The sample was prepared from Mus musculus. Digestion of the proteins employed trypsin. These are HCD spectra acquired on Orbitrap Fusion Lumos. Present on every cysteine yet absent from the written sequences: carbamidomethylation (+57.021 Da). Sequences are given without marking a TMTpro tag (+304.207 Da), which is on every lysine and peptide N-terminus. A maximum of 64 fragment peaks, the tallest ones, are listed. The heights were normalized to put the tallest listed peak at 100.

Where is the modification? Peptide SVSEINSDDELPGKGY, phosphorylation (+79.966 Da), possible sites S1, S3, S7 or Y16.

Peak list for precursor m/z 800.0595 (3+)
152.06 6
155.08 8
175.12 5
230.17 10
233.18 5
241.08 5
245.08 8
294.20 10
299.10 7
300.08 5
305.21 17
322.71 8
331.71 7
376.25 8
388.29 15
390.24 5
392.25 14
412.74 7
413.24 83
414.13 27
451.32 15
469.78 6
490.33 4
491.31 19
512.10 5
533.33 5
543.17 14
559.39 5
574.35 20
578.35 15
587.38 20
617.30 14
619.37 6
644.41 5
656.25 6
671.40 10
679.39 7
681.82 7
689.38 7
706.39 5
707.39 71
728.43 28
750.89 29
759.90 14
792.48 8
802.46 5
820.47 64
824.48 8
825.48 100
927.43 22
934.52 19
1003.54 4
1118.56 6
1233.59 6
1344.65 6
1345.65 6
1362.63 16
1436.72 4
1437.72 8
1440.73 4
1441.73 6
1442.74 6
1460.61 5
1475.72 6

The modified residue is S7: SVSEINS(ph)DDELPGKGY. For b4+ at 707.39, b5+ at 820.47 and b6+ at 934.52, S7 gives a match and placement on S3 gives none. Agreement with b2+ at 491.31, b4+ at 707.39 and b5+ at 820.47 is found for S7 but not for S1. Take y5++ at 413.24, y4+ at 728.43 and y5+ at 825.48: this evidence fits S7 and not Y16.

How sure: near certain, 99%
Assigned peaks:
155.08  int PG
245.08  int DE
305.21  cleaved tag
392.25  b1+
413.24  y5++
469.78  y6++
490.33  int GK
491.31  b2+
512.10  int NS(ph)DD
578.35  b3+
587.38  int PGK
644.41  int PGKG
671.40  y3+
679.39  a4+
689.38  b4-H2O+
707.39  b4+
728.43  y4+
792.48  a5+
802.46  b5-H2O+
820.47  b5+
825.48  y5+
934.52  b6+
1003.54  b7-H3PO4+
1118.56  b8-H3PO4+
1233.59  b9-H3PO4+
1362.63  b10-H3PO4+
1460.61  b10+
1475.72  b11-H3PO4+